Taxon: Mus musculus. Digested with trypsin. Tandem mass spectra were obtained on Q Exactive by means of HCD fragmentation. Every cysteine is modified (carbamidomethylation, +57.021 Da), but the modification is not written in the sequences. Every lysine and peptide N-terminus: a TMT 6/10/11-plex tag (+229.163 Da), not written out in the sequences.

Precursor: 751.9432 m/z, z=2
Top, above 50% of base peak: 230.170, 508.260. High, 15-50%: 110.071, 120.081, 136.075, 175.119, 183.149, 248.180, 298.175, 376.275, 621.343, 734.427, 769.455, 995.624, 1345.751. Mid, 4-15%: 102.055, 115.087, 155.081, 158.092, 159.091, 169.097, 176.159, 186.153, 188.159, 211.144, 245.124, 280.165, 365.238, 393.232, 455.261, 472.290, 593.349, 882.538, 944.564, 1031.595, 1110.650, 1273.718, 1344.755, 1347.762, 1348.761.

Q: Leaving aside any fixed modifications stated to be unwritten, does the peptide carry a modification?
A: No modifications to list.

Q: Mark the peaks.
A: 175.119 (y1); 472.290 (y4); 280.165 (y5(2+)); 769.455 (y7); 882.538 (y8); 995.624 (y9); 1110.650 (y10); 393.232 (b1); 508.260 (b2); 621.343 (b3); 734.427 (b4); 944.564 (b6); 1031.595 (b7); 158.092 (y1-NH3); 245.124 (y2-NH3); 455.261 (y4-NH3); 365.238 (a1); 593.349 (a3); 183.149 (internal-LP-CO); 211.144 (internal-LP); 298.175 (internal-PLS); 136.075 (immonium Y); 230.170 (intact tag)

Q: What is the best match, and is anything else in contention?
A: YDILPLSPLSR (prob. 99%)

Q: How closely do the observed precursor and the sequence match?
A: The calculated m/z is 751.9426, so the error is +0.7 ppm.

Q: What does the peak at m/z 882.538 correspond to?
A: The ion observed at m/z 882.538 is y8. It represents the last 8 residues (LPLSPLSR), charge 1+.

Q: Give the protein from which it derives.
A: CTD nuclear envelope phosphatase 1 (Ctdnep1, Q3TP92), residues 43 to 53.

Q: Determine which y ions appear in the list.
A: y1, y4, y5, y7, y8, y9 and y10.